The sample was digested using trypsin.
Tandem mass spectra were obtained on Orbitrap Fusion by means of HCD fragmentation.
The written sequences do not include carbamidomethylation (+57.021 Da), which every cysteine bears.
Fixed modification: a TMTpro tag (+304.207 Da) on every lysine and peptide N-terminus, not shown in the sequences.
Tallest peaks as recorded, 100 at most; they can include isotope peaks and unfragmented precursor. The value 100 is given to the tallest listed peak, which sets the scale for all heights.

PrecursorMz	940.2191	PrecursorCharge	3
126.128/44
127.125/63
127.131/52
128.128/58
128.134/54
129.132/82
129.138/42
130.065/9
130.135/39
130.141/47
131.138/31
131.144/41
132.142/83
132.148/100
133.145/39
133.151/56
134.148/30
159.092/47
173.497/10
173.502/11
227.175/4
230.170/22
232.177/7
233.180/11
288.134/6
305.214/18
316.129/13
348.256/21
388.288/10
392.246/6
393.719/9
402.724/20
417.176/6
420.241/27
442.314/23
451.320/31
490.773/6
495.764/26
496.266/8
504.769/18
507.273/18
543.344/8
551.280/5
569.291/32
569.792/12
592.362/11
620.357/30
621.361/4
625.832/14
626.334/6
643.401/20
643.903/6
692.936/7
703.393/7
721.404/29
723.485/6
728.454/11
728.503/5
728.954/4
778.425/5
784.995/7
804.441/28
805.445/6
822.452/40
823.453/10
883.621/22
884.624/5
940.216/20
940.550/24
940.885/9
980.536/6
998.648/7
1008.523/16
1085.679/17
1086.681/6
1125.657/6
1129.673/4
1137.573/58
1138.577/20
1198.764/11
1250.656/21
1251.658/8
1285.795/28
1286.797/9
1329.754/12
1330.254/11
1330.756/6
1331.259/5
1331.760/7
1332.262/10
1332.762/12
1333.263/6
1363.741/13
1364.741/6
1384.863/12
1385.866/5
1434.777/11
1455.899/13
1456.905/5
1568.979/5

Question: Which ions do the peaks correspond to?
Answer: 451.32: y1 +K; 883.62: y2 +K; 442.31: y2++; 998.65: y3 +D; 1085.68: y4 +S; 543.34: y4++; 1198.76: y5 +L; 1285.80: y6 +S; 643.40: y6++; 1384.86: y7 +V; 692.94: y7++; 1455.90: y8 +A; 728.45: y8++; 1568.98: y9 +L; 785.00: y9++; 420.24: b1 +D; 507.27: b2 +S; 620.36: b3 +I; 721.40: b4 +T; 822.45: b5 +T; 1008.52: b6 +W; 1137.57: b7 +E; 1250.66: b8 +I; 1363.74: b9 +L; 1434.78: b10 +A; 703.39: b4-H2O; 804.44: b5-H2O; 392.25: a1; 592.36: a3; 980.54: a6; 940.22: precursor+++; 227.18: int IL; 288.13: int TW; 316.13: int WE; 417.18: int TWE; 159.09: immonium W; 305.21: cleaved tag; 126.13: reporter; 127.13: reporter; 127.13: reporter; 128.13: reporter; 128.13: reporter; 129.13: reporter; 129.14: reporter; 130.14: reporter; 130.14: reporter; 131.14: reporter; 131.14: reporter; 132.14: reporter; 132.15: reporter; 133.15: reporter; 133.15: reporter; 134.15: reporter; 621.36: b3 iso1; 643.90: y6++ iso1; 728.95: y8++ iso1; 805.45: b5-H2O iso1; 823.45: b5 iso1; 884.62: y2 iso1; 940.55: precursor+++ iso1; 940.89: precursor+++ iso2; 1086.68: y4 iso1; 1138.58: b7 iso1; 1251.66: b8 iso1; 1286.80: y6 iso1; 1364.74: b9 iso1; 1385.87: y7 iso1; 1456.91: y8 iso1

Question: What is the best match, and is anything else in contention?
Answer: DSITTWEILAVSLSDKK
ID confidence: almost certain, 99%

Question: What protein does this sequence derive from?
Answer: Complement C3 (C3, P01026), residues 797 to 813; it is shared, with other genes numbering 1.